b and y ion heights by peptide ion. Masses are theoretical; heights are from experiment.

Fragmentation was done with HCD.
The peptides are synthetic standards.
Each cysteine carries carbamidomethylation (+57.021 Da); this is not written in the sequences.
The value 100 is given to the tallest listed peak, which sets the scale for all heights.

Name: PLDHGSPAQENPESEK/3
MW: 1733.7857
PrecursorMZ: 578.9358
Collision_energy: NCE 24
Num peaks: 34
147.11 8 y_1
276.16 4 y_2
295.15 20 y_5++
304.15 6 b_6++
352.17 12 y_6++
352.67 18 b_7++
363.19 13 y_3
388.19 53 b_8++
416.69 6 y_7++
452.22 85 b_9++
463.23 6 b_4
480.72 16 y_8++
516.74 62 b_10++
520.25 4 b_5
564.76 38 y_10++
573.76 44 b_11++
589.28 100 y_5
607.28 46 b_6
608.28 14 y_11++
686.81 5 b_13++
703.33 51 y_6
704.34 16 b_7
705.32 5 y_13++
730.33 3 b_14++
762.83 7 y_14++
775.37 46 b_8
819.37 9 y_15++
832.37 69 y_7
903.43 18 b_9
960.43 28 y_8
1031.46 4 y_9
1032.47 12 b_10
1128.52 3 y_10
1146.52 5 b_11

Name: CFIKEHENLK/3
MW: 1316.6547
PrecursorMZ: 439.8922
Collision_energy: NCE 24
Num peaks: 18
147.11 15 y_1
260.20 2 y_2
308.11 19 b_2
320.67 12 y_5++
374.24 4 y_3
385.20 3 y_6++
408.20 9 b_6++
421.19 4 b_3
449.24 24 y_7++
472.72 3 b_7++
503.28 15 y_4
505.79 100 y_8++
529.74 30 b_8++
579.32 42 y_9++
586.28 22 b_9++
640.34 9 y_5
769.38 15 y_6
897.48 3 y_7

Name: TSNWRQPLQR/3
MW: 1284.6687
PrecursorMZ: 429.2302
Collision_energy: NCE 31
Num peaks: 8
175.12 24 y_1
189.09 12 b_2
257.16 7 y_4++
303.18 7 y_2
492.28 23 y_7++
513.31 10 y_4
549.30 92 y_8++
592.82 100 y_9++

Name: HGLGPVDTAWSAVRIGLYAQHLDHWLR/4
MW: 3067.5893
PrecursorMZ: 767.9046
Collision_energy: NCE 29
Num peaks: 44
175.12 30 y_1
195.09 100 b_2
288.20 5 y_2
306.17 4 y_4++
308.17 51 b_3
326.18 3 y_7+++
365.19 29 b_4
420.23 6 y_6++
474.28 8 y_3
488.76 29 y_7++
517.76 5 b_10++
552.79 8 y_8++
561.31 8 b_6
588.31 11 y_9++
611.34 50 y_4
669.84 13 y_10++
676.34 18 b_7
724.38 10 b_14++
726.37 50 y_5
726.38 50 y_11++
741.06 8 y_18+++
744.06 27 b_21+++
781.75 11 b_22+++
798.43 28 y_20+++
820.09 26 b_23+++
836.77 6 y_21+++
839.45 39 y_6
848.43 16 b_9
865.97 9 b_17++
902.14 40 y_23+++
921.15 66 y_24+++
947.50 14 b_18++
958.84 31 y_25+++
965.50 13 b_26+++
974.54 14 y_16++
976.51 24 y_7
977.85 16 y_26+++
983.02 14 b_19++
1018.05 23 y_17++
1047.05 38 b_20++
1111.09 19 y_18++
1146.61 9 y_19++
1197.13 7 y_20++
1254.65 12 y_21++

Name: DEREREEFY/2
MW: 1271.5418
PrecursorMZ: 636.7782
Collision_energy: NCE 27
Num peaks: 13
182.08 6 y_1
245.08 1 b_2
329.15 4 y_2
343.66 1 b_5++
401.18 1 b_3
408.19 3 b_6++
472.71 9 b_7++
514.74 10 y_7++
530.22 2 b_4
546.24 4 b_8++
579.26 100 y_8++
743.34 3 y_5
872.38 2 y_6

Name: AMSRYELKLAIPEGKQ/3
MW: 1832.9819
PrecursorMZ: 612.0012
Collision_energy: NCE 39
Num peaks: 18
147.08 72 y_1
275.17 18 y_2
279.65 9 y_5++
332.19 33 y_3
446.22 6 b_4
461.24 11 y_4
490.26 2 b_8++
546.80 17 b_9++
558.29 100 y_5
582.32 9 b_10++
609.28 3 b_5
671.37 9 y_6
738.32 41 b_6
742.41 7 y_7
851.41 37 b_7
855.49 3 y_8
979.50 9 b_8
1163.62 4 b_10

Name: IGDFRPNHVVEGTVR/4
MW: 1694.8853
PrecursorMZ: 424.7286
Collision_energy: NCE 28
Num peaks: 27
171.11 4 b_2
175.12 9 y_1
274.19 2 y_2
286.14 3 b_3
313.16 3 b_8+++
330.69 1 y_6++
346.18 1 b_9+++
369.87 1 y_10+++
375.24 3 y_3
379.21 1 b_10+++
380.22 1 y_7++
432.26 34 y_4
469.24 22 b_8++
470.92 38 y_12+++
509.27 6 y_13+++
518.77 5 b_9++
528.27 100 y_14+++
554.30 3 y_10++
561.30 66 y_5
568.30 1 b_10++
589.31 1 b_5
632.35 1 y_11++
660.37 99 y_6
705.88 2 y_12++
759.44 16 y_7
800.40 4 b_7
937.46 2 b_8

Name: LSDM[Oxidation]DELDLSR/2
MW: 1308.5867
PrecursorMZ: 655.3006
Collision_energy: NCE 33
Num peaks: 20
175.12 18 y_1
201.12 23 b_2
262.15 35 y_2
316.15 22 b_3
375.24 67 y_3
463.19 6 b_4
490.26 71 y_4
497.73 15 y_8++
555.24 7 y_9++
578.21 5 b_5
598.76 7 y_10++
603.35 84 y_5
707.26 4 b_6
732.39 64 y_6
820.34 1 b_7
847.42 100 y_7
935.37 2 b_8
994.45 21 y_8
1109.48 26 y_9
1196.51 31 y_10